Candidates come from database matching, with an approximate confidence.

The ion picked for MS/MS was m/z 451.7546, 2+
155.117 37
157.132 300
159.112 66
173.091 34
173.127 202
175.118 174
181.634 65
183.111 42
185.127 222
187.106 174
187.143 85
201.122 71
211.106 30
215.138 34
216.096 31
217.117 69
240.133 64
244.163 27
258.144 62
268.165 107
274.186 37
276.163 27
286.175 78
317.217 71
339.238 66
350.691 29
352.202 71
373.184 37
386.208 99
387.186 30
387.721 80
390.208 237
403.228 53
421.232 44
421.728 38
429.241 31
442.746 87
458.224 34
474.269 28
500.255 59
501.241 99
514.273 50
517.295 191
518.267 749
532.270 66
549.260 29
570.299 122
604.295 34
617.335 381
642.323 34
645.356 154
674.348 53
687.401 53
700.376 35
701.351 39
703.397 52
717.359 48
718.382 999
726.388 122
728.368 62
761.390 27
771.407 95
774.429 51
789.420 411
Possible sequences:
  LATVQSQR: 0.99
Modifications: none; Chemical formula: C37H67N13O13; Monoisotopic mass: 901.4981 Da; Intensity explained: 65%; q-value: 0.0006; Protein: Actin-related protein 5 (ARP5, P53946); Residues: 140-147; Residues the ladder does not order: S6-Q7
Peak labels: y6 = 718.382, y4 = 518.267, y7 = 789.420, y5 = 617.335, a2 = 157.132, y3 = 390.208, b2 = 185.127, int TV-CO = 173.127, y1 = 175.118, b3-H2O = 268.165, y7-H2O++ = 386.208, y4-NH3 = 501.241, y7-H2O = 771.407, precursor-H2O++ = 442.746, b3 = 286.175, int TV = 201.122, y4-H2O = 500.255, int TV-H2O = 183.111, y6-NH3 = 701.351, y3-NH3 = 373.184, y6-H2O = 700.376, int AT = 173.091, int QS = 216.096, y6-H2O++ = 350.691

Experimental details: Derived from Saccharomyces cerevisiae. Recorded for this sample: strain: BY4741; material: isolated vacuoles; genotype: vps35 deletion; time: stationary phase. Peptides were generated by digestion with trypsin. Instrument: Orbitrap Eclipse; fragmentation: HCD.